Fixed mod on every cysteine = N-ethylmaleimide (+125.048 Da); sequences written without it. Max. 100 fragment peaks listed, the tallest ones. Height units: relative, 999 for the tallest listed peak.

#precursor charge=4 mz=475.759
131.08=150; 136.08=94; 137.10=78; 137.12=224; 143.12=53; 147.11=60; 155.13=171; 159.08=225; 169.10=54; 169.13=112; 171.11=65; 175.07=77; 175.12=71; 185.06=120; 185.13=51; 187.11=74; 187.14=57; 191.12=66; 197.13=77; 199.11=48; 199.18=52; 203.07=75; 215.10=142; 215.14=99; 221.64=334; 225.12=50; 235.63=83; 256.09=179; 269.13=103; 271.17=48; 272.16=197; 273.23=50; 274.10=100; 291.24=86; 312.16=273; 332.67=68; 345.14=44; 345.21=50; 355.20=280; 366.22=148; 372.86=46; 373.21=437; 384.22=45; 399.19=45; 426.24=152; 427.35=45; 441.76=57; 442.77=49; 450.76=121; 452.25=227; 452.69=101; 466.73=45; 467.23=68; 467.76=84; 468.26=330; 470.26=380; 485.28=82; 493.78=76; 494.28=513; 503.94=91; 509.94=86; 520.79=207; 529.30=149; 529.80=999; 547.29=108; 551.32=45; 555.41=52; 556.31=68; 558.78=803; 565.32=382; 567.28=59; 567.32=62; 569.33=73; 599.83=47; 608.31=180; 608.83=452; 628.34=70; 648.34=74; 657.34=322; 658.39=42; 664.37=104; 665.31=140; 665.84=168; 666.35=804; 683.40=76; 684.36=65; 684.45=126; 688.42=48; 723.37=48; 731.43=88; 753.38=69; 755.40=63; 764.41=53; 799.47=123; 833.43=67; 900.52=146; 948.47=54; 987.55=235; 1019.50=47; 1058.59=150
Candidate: TGLTPVDSAASTDEQK(+8)K(+8)K(+8), 99%
Mods: a heavy SILAC label on K16, a heavy SILAC label on K17 and a heavy SILAC label on K18; Explained intensity: 66%; Protein match: GH11341p (Rpn5, Q9V3Z4); Position in protein: 257-274; Species: Drosophila melanogaster; Precursor neutral mass: 1899.007 Da; Residues whose order the peaks leave open: T1-G2
Identified fragments:
131.08	a2
137.12	y1-H2O
143.12	y3+++
155.13	y1
159.08	b2
169.13	internal PV-CO
171.11	internal GL
175.07	internal DS-CO
185.06	internal DS-H2O
187.11	internal VD-CO
187.14	internal LT-CO
197.13	internal PV
199.11	internal TP
203.07	internal DS
215.10	internal VD
215.14	internal LT
256.09	internal DSA-H2O
272.16	b3
273.23	y2-H2O
274.10	internal DSA
291.24	y2
312.16	internal PVD
345.14	internal DSAA
345.21	a4
355.20	b4-H2O
373.21	b4
399.19	internal PVDS
427.35	y3
441.76	y7-H2O++
450.76	y7++
452.25	b5-H2O
470.26	b5
485.28	y8-H2O++
494.28	y8++
509.94	y14+++
520.79	y9-H2O++
529.80	y9++
551.32	b6-H2O
555.41	y4
556.31	y10-H2O++
565.32	y10++
569.33	b6
599.83	y11-H2O++
608.83	y11++
657.34	y12-H2O++
666.35	y12++
684.36	b7
684.45	y5
753.38	b8-H2O
755.40	y14-H2O++
764.41	y14++
799.47	y6
900.52	y7
987.55	y8
1058.59	y9

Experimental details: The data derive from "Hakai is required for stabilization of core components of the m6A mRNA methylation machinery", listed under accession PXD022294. This sample is of Drosophila melanogaster origin. Sample conditions: strain: S2R+; material: cells; silac mix: Hakai knockdown (heavy) vs lacZ control knockdown (light), forward. enzyme=trypsin. Instrument used: Q Exactive Plus. Fragmentation used: HCD.